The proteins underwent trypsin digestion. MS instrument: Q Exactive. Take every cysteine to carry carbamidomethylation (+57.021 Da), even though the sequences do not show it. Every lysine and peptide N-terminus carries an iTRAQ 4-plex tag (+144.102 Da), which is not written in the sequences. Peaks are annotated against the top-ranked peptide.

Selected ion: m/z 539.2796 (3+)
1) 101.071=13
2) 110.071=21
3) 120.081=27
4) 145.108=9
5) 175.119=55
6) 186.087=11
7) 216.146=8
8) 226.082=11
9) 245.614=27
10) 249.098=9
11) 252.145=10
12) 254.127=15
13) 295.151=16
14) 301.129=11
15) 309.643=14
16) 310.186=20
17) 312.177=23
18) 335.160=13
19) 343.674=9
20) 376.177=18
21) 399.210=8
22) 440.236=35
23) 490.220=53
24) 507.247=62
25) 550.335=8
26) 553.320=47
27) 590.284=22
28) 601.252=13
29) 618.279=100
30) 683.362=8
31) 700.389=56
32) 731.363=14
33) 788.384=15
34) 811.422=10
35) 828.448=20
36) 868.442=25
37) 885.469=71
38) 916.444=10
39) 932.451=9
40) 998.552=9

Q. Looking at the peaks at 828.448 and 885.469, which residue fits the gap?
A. The interval measures 57.021 and matches glycine (G), residue mass 57.021.

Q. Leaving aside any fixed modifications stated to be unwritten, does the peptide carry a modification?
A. None.

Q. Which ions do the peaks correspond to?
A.
- imm(Q), 101.071
- imm(H), 110.071
- imm(F), 120.081
- tag ion, 145.108
- y1, 175.119
- internal-GQ, 186.087
- b1, 216.146
- y2-NH3, 295.151
- y2, 312.177
- b2, 376.177
- y3, 440.236
- b3, 490.220
- y4, 553.320
- a4, 590.284
- b4-NH3, 601.252
- b4, 618.279
- y5-NH3, 683.362
- y5, 700.389
- b5, 731.363
- b6, 788.384
- y6-NH3, 811.422
- y6, 828.448
- y7-NH3, 868.442
- y7, 885.469
- b7, 916.444
- y8, 998.552

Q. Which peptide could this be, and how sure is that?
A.
  ACNQLGQFLQHR (secure, 99%)

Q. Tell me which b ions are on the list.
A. b1, b2, b3, b4, b5, b6 and b7.

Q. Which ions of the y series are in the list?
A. y1, y2, y3, y4, y5, y6, y7 and y8.

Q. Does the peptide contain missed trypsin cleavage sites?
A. No missed cleavages.

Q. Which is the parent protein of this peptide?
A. AP-2 complex subunit alpha-1 (Ap2a1, P17426), residues 330 to 341; it is shared, with other genes numbering 1.